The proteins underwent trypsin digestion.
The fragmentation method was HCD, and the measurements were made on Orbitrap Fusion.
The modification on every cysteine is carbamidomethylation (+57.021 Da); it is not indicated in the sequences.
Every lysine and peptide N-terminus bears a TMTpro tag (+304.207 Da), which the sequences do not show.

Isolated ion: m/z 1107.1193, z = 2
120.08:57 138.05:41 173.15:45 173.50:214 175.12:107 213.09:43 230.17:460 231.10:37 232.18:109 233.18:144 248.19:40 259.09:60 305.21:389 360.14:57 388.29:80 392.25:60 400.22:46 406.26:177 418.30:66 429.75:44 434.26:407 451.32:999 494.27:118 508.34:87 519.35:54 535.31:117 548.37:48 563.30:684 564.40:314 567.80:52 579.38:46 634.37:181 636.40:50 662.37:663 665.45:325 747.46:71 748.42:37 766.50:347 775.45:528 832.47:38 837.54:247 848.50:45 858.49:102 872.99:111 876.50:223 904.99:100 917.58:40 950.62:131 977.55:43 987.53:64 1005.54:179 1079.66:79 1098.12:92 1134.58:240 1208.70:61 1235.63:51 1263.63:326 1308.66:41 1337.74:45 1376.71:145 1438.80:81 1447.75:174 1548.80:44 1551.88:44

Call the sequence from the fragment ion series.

Converting the precursor at m/z 1107.1193 (2+) to neutral mass gives 2212.224 Da.

Reading the y ions from the C-terminus, with water plus a proton (19.018) as the start:
y1 451.32: +432.30 = K(+304.21)
y2 564.40: +113.08 = L/I
y3 665.45: +101.05 = T
y4 766.50: +101.05 = T
y5 837.54: +71.04 = A
y6 950.62: +113.08 = L/I
y7 1079.66: +129.04 = E
y8 1208.70: +129.04 = E
y9 1337.74: +129.04 = E
y10 1438.80: +101.06 = T
y11 1551.88: +113.08 = L/I
Last y ion to MH+: 661.35 = an unresolved gap

b series, N-terminal residue first, counted from a proton (1.007):
b1 434.26: +433.25 = E with the terminal +304.21
b2 563.30: +129.04 = E
b3 662.37: +99.07 = V
b4 775.45: +113.08 = L/I
b5 876.50: +101.05 = T
b6 1005.54: +129.04 = E
b7 1134.58: +129.04 = E
b8 1263.63: +129.05 = E
b9 1376.71: +113.08 = L/I
b10 1447.75: +71.04 = A
b11 1548.80: +101.05 = T
From the last b ion to the whole peptide (MH+, less water): 646.42 = an unresolved gap

The match is EEVLTEEELATTLK (calculated mass 2212.234 Da). The ladders do not distinguish L from I.

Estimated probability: 0.99
Peak assignments:
  451.32 y1
  564.40 y2
  665.45 y3
  766.50 y4
  837.54 y5
  950.62 y6
  1079.66 y7
  1208.70 y8
  1337.74 y9
  1438.80 y10
  1551.88 y11
  434.26 b1
  563.30 b2
  662.37 b3
  775.45 b4
  876.50 b5
  1005.54 b6
  1134.58 b7
  1263.63 b8
  1376.71 b9
  1447.75 b10
  1548.80 b11
  858.49 b5-H2O
  987.53 b6-H2O
  406.26 a1
  535.31 a2
  634.37 a3
  747.46 a4
  848.50 a5
  977.55 a6
  1235.63 a8
  1098.12 precursor-H2O(2+)
  213.09 TE-H2O internal
  231.10 TE internal
  259.09 EE internal
  360.14 TEE internal
  305.21 tag ion